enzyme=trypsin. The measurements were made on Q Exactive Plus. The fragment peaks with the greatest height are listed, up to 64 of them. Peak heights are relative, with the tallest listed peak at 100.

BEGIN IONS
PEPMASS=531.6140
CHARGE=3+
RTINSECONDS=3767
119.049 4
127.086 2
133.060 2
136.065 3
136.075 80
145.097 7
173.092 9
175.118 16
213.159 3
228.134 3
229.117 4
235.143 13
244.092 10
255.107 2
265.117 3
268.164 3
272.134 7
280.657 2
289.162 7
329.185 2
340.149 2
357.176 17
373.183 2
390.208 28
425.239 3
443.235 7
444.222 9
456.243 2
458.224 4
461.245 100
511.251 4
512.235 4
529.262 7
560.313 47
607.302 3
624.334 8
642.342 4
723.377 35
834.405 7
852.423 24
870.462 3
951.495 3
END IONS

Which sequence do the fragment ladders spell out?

Since the precursor at m/z 531.6140 has charge 3+, its neutral mass is 1591.820 Da.

y ions: C-terminus first, starting mass water plus a proton (19.018):
y1 175.118: +156.100 = R
y2 289.162: +114.044 = N
y3 390.208: +101.046 = T
y4 461.245: +71.037 = A
y5 560.313: +99.068 = V
y6 723.377: +163.064 = Y
y7 852.423: +129.046 = E
y8 951.495: +99.072 = V
Taking the last y ion from MH+ leaves 641.33 = an unresolved gap

The b ions, taken from the N-terminus, build up from a proton (1.007):
b2 173.092: +172.085 = a gap that could be A + T
b(n) 529.262: +356.170 = an unresolved gap
b(n) 642.342: +113.080 = L/I
b(n) 870.462: +228.120 = a gap that could be D + L/I, or E + V

That gives (172.085 Da)(356.170 Da)LVEYVATNR; these steps do not settle the rest. I and L are not distinguished.

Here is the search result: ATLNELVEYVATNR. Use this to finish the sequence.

- AT: calculated 172.085, observed 172.085
- LNE: calculated 356.170, observed 356.170
The whole peptide comes to 1591.821 Da, against 1591.820 measured.

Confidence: secure
Interpreted peaks:
Y immonium: 136.075
a2: 145.097
b2: 173.092
y1: 175.118
int(LV): 213.159
int(LN): 228.134
int(VE): 229.117
int(NE): 244.092
b3-H2O: 268.164
y2-NH3: 272.134
y5++: 280.657
y2: 289.162
int(LNE): 357.176
y3-NH3: 373.183
y3: 390.208
y4-H2O: 443.235
y4-NH3: 444.222
int(NELV): 456.243
int(TLNE): 458.224
y4: 461.245
b5-H2O: 511.251
b5-NH3: 512.235
b5: 529.262
y5: 560.313
b6-H2O: 624.334
b6: 642.342
y6: 723.377
y7-H2O: 834.405
y7: 852.423
b8: 870.462
y8: 951.495